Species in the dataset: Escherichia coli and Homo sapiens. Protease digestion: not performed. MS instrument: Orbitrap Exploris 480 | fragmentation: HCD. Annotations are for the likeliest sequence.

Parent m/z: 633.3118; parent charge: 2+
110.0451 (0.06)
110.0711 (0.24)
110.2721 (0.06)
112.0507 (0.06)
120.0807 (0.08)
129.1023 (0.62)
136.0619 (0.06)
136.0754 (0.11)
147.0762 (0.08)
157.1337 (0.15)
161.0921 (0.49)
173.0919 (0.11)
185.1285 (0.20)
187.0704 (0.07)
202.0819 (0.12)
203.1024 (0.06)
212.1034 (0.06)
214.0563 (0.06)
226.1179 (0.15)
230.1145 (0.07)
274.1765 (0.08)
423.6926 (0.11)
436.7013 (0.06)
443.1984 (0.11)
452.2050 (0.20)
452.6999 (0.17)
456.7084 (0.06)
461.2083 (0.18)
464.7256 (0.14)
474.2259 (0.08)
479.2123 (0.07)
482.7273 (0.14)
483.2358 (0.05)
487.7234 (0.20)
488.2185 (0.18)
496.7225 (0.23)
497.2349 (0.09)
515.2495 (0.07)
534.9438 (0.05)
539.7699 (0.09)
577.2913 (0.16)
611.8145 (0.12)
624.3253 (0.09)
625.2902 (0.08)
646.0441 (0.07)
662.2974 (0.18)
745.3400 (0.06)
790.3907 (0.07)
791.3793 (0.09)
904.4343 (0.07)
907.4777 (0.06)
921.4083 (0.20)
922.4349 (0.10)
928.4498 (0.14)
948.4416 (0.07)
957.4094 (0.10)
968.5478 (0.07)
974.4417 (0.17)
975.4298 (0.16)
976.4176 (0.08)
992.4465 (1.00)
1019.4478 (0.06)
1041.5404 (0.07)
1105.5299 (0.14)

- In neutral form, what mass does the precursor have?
  1264.609 Da, found by subtracting 1.00728 from the m/z and multiplying the difference by 2.

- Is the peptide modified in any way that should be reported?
  Yes, as follows: oxidation on M6.

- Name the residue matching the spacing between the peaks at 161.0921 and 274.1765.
  Gap 113.0844: leucine or isoleucine (L/I), residue mass 113.0841.

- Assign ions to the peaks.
  161.0921 y2, 274.1765 y3, 202.0819 b2, 662.2974 b6, 921.4083 b9, 461.2083 b9²⁺, 992.4465 b10, 496.7225 b10²⁺, 1105.5299 b11, 423.6926 b8-H2O²⁺, 452.2050 b9-H2O²⁺, 452.6999 b9-NH3²⁺, 928.4498 b10-CH4SO, 974.4417 b10-H2O, 487.7234 b10-H2O²⁺, 488.2185 b10-NH3²⁺, 157.1337 internal AI-CO, 185.1285 internal AI, 203.1024 internal TT, 212.1034 internal TGA-H2O, 230.1145 internal TGA

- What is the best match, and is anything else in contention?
  SNNKAM[+15.9949]TTGAIAA 0.99

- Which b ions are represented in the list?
  b2, b6, b9, b10 and b11.

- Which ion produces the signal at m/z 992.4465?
  The identity of the m/z 992.4465 peak is b10: the first 10 residues (SNNKAMTTGA), charge 1+.

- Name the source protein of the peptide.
  Proteasome subunit beta type-1 (PSMB1, P20618, Homo sapiens), residues 106 to 118.